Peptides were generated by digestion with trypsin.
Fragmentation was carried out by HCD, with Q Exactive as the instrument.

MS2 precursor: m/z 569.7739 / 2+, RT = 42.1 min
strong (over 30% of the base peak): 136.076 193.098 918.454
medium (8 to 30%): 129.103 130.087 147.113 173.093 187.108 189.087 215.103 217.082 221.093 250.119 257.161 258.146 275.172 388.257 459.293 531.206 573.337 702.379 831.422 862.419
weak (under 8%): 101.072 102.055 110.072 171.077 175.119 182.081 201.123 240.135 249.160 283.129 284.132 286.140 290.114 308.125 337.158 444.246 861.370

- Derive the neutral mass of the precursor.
  Take the m/z, subtract 1.00728, multiply what remains by 2, and you get 1137.533 Da.

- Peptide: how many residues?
  The peptide has 10 residues.

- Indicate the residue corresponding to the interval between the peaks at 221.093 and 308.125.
  Spacing 87.032 -> serine (S), residue mass 87.032.

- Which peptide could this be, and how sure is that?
  #1 GYSEENAIQK	high

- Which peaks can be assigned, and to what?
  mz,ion
147.113,y1
275.172,y2
388.257,y3
459.293,y4
573.337,y5
702.379,y6
831.422,y7
918.454,y8
221.093,b2
308.125,b3
129.103,y1-H2O
130.087,y1-NH3
257.161,y2-H2O
258.146,y2-NH3
290.114,b3-H2O
193.098,a2
189.087,int. SE-CO
217.082,int. SE
101.072,Q immonium
102.055,E immonium
136.076,Y immonium

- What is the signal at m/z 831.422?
  m/z 831.422 corresponds to y7, i.e. the last 7 residues (EENAIQK), charge 1+.

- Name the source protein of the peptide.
  Thioredoxin reductase 1, cytoplasmic (TXNRD1, A0A8V0Y695, Gallus gallus), residues 417 to 426 (other genes whose proteins hold it: 1).

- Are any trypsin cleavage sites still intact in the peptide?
  Zero missed sites.